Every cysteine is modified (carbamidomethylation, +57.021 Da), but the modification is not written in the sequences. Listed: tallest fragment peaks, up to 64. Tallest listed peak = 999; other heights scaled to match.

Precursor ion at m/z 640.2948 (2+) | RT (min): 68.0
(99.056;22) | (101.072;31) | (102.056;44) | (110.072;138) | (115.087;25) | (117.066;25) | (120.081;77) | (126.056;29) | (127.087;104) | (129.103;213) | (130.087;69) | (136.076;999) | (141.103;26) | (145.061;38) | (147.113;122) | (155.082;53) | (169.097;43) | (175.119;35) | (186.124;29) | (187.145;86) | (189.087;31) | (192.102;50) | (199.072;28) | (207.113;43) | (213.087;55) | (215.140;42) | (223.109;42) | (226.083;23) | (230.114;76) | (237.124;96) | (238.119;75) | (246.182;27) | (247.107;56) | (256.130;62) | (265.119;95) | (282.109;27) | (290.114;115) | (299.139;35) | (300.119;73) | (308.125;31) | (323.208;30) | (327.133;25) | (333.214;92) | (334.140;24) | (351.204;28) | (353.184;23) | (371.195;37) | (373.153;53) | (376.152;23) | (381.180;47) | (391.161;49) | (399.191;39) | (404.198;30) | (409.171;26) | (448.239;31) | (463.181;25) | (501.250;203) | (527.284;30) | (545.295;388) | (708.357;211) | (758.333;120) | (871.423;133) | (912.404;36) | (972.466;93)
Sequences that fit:
* GSYTYYPDSVK: near certain, 99%
Formula: C59H82N12O20
Backbone bonds with an ion: 9 of 10
Measured neutral mass: 1278.575 Da
Order not shown by the fragments: G1-S2
Assigned peaks: 147.113 y1+, 246.182 y2+, 333.214 y3+, 448.239 y4+, 545.295 y5+, 708.357 y6+, 871.423 y7+, 972.466 y8+, 145.061 b2+, 308.125 b3+, 409.171 b4+, 129.103 y1-H2O+, 130.087 y1-NH3+, 527.284 y5-H2O+, 290.114 b3-H2O+, 391.161 b4-H2O+, 117.066 a2+, 381.180 a4+, 213.087 internal-PD, 237.124 internal-YT-CO, 247.107 internal-YT-H2O, 265.119 internal-YT, 282.109 internal-PDS-H2O, 299.139 internal-YY-CO, 300.119 internal-PDS, 327.133 internal-YY, 376.152 internal-YPD, 399.191 internal-PDSV, 463.181 internal-YPDS, 136.076 Imm-Y

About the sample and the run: Protease used: trypsin. Note that the data were acquired on Q Exactive HF with HCD fragmentation.